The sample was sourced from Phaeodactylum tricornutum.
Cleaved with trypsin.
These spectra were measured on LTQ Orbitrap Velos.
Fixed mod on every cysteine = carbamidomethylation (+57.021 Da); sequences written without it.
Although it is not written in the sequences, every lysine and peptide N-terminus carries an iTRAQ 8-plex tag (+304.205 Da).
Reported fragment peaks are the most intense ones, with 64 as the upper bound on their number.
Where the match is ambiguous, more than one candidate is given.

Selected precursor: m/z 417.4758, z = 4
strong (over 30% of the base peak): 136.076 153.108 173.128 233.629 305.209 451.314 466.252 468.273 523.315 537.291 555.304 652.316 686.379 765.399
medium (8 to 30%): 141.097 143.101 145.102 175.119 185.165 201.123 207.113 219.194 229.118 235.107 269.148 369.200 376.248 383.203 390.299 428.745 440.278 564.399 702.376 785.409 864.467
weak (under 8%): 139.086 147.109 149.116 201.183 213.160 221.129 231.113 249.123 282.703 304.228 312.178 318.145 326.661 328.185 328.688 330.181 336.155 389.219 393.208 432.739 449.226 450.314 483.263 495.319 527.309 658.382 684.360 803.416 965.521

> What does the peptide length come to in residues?
12 amino acid residues.

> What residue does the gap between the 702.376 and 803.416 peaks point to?
The residue matching the gap of 101.040 is threonine (T), residue mass 101.048.

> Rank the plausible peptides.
{"YSFTVIDAPGHR": 0.99}

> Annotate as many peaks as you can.
- 136.076: immonium Y
- 652.316: y(6)
- 537.291: y(5)
- 466.252: y(4)
- 765.399: y(7)
- 173.128: internal TV-CO
- 468.273: b(1)
- 555.304: b(2)
- 233.629: y(4)++
- 201.123: internal TV
- 207.113: internal SF-CO
- 369.200: y(3)
- 383.203: y(7)++
- 185.165: internal VI-CO
- 229.118: internal ID
- 269.148: y(5)++
- 175.119: y(1)
- 864.467: y(8)
- 785.409: b(4)-H2O
- 702.376: b(3)
- 440.278: a(1)
- 235.107: internal SF
- 318.145: y(6)-NH3++
- 684.360: b(3)-H2O
- 527.309: a(2)
- 336.155: internal SFT
- 965.521: y(9)
- 803.416: b(4)
- 328.185: internal VID
- 432.739: y(8)++
- 213.160: internal VI
- 221.129: internal FT-CO
- 249.123: internal FT
- 231.113: internal FT-H2O
- 326.661: y(6)++
- 449.226: y(4)-NH3
- 483.263: y(9)++
- 312.178: y(2)

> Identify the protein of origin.
Elongation factor 1 alpha (Q5EUA2), residues 67 to 78.